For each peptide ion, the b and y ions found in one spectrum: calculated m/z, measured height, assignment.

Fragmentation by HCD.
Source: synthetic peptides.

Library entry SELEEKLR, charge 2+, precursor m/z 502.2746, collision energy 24
[
[175.12:11] y1
[217.08:65] b2
[288.20:9] y2
[330.17:15] b3
[337.70:3] y5²⁺
[394.24:100] y6²⁺
[416.30:15] y3
[458.76:13] y7²⁺
[459.21:6] b4
[545.34:38] y4
[588.25:5] b5
[674.38:62] y5
[787.47:72] y6
[829.43:6] b7
]

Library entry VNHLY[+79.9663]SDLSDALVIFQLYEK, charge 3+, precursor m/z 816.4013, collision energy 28
[
[147.11:10] y1
[276.16:5] y2
[439.22:26] y3
[455.18:6] b7²⁺
[511.72:8] b8²⁺
[552.30:16] y4
[555.24:7] b9²⁺
[612.75:67] b10²⁺
[648.27:53] b11²⁺
[680.36:16] y5
[704.81:21] b12²⁺
[754.35:14] b13²⁺
[827.43:75] y6
[909.35:24] b7
[940.51:100] y7
[1022.43:17] b8
[1039.58:53] y8
[1152.67:8] y9
[1224.49:8] b10
[1295.53:49] b11
[1408.61:26] b12
[1507.68:5] b13
]

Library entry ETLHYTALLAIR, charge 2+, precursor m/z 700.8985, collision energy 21
[
[288.20:11] y2
[359.24:12] y3
[472.32:10] y4
[481.24:54] b4
[529.31:100] y9²⁺
[585.41:11] y5
[585.85:38] y10²⁺
[636.38:20] y11²⁺
[644.30:41] b5
[656.45:20] y6
[745.35:10] b6
[757.49:67] y7
[816.39:4] b7
[920.56:74] y8
[929.47:9] b8
[1042.56:4] b9
[1057.62:21] y9
[1113.59:4] b10
[1226.68:4] b11
]

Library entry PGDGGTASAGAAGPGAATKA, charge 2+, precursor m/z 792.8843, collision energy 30
[
[155.08:22] b2
[218.15:72] y2
[270.11:50] b3
[319.20:54] y3
[327.13:31] b4
[384.15:30] b5
[390.23:50] y4
[461.27:9] y5
[485.20:23] b6
[518.29:7] y6
[556.24:31] b7
[615.35:66] y7
[643.27:25] b8
[672.37:86] y8
[714.31:25] b9
[715.85:9] y18²⁺
[743.40:58] y9
[744.36:32] y19²⁺
[748.36:8] b19²⁺
[771.33:14] b10
[814.44:25] y10
[842.36:28] b11
[871.46:100] y11
[913.40:53] b12
[942.50:64] y12
[970.42:32] b13
[1029.53:96] y13
[1100.57:49] y14
[1124.50:10] b15
[1195.53:22] b16
[1201.62:18] y15
[1258.64:19] y16
[1266.57:31] b17
[1315.66:26] y17
[1367.62:22] b18
[1430.69:11] y18
[1487.71:11] y19
]